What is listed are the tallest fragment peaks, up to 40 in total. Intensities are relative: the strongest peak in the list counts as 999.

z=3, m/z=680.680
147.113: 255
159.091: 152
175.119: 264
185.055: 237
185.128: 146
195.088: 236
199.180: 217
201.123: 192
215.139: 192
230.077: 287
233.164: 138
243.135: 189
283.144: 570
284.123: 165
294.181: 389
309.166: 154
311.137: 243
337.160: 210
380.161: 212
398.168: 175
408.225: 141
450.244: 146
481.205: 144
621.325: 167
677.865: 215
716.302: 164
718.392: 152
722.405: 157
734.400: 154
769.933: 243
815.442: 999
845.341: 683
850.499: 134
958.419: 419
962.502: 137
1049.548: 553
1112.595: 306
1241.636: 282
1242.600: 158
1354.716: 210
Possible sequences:
  DNNGTALLEFDKELSVFK | 99%
PTMs: none
Molecular formula: C91H142N22O31
Calculated mass: 2039.0211 Da
Intensity explained: 27%
Cleavages seen: 10 of 17
Species: Mus musculus
Precursor neutral mass: 2039.018 Da
Ions assigned: y1 = 147.113 | y2 = 294.181 | y6 = 722.405 | y7 = 850.499 | y9 = 1112.595 | y10 = 1241.636 | y10 2+ = 621.325 | y11 = 1354.716 | y11 2+ = 677.865 | y12 2+ = 734.400 | y13 2+ = 769.933 | b2 = 230.077

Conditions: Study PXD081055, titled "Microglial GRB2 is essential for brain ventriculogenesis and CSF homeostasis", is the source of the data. Sample organism: Mus musculus. Sample conditions: material: whole brain; genotype: microglia-specific Grb2 knockout (Cx3cr1-Cre Grb2 fl/fl); health: hydrocephalus. The sample was digested using trypsin. Precursors were fragmented using HCD; instrument: Q Exactive Plus.